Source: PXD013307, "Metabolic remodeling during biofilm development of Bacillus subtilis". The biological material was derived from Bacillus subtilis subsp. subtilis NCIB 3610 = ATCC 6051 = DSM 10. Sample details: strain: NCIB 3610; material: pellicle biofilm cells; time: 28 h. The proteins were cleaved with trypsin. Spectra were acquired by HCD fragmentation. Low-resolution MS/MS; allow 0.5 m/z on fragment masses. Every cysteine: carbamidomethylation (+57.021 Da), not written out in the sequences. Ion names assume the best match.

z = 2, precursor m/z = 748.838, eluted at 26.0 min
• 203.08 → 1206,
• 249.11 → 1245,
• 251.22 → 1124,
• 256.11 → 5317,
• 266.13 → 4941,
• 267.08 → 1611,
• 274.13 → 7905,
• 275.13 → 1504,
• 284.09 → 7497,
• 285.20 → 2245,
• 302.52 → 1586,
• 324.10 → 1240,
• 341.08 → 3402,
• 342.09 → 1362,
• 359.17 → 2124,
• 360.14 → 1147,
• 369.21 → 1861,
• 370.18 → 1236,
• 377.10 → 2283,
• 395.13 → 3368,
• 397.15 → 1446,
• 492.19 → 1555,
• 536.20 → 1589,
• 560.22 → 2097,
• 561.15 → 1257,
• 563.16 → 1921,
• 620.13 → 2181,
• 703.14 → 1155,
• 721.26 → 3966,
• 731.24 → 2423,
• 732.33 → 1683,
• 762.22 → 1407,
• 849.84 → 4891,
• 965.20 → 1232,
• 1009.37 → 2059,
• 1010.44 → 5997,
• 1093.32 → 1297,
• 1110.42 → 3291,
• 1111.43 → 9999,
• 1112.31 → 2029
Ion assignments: 284.09 [y2] | 397.15 [y3] | 560.22 [y4] | 762.22 [y6] | 1009.37 [y8] | 1110.42 [y9] | 274.13 [b3] | 266.13 [y2-H2O] | 1093.32 [y9-NH3] | 256.11 [b3-H2O] | 369.21 [b4-H2O] | 359.17 [a4]
Proposed peptides:
- ADSITCSSDYLHK (confident, 99%)
PTMs: only the fixed ones
Calculated mass: 1495.6613 Da
Matched intensity: 38%
Cleavages seen: 7 of 12
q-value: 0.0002
Taxon: Bacillus subtilis
Measured neutral mass: 1495.661 Da